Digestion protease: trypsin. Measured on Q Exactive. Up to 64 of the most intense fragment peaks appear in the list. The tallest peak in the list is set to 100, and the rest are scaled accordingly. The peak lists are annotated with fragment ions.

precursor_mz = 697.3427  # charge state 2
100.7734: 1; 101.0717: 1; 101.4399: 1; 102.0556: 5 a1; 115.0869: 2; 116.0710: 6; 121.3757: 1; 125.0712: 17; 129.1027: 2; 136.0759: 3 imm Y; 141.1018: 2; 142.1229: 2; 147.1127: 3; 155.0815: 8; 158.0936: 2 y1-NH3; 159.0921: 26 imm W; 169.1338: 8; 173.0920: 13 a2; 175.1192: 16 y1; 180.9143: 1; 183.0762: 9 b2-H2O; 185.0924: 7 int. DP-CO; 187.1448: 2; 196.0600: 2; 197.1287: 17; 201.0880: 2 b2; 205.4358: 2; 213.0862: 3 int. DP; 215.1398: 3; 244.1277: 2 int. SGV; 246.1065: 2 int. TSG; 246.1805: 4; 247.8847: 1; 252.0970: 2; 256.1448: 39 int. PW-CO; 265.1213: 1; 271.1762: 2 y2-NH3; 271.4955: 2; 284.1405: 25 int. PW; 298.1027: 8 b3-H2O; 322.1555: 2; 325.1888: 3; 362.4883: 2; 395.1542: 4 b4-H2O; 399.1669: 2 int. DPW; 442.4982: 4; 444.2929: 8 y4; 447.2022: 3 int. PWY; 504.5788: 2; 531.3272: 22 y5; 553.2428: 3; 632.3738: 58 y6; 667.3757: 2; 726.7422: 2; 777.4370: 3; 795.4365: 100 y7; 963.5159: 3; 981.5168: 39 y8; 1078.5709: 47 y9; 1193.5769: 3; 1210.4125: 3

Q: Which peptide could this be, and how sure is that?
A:
1) EADPWYTSGVLR [0.99]

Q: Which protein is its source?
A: Sodium ion-translocating decarboxylase, beta subunit (HMPREF9195_01430, A0AA87NSP9, Treponema medium), residues 67 to 78.

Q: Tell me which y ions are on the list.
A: y1, y4, y5, y6, y7, y8 and y9.

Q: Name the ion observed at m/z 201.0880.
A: The ion b2 gives the peak at m/z 201.0880; it corresponds to the first 2 residues (EA), charge 1+.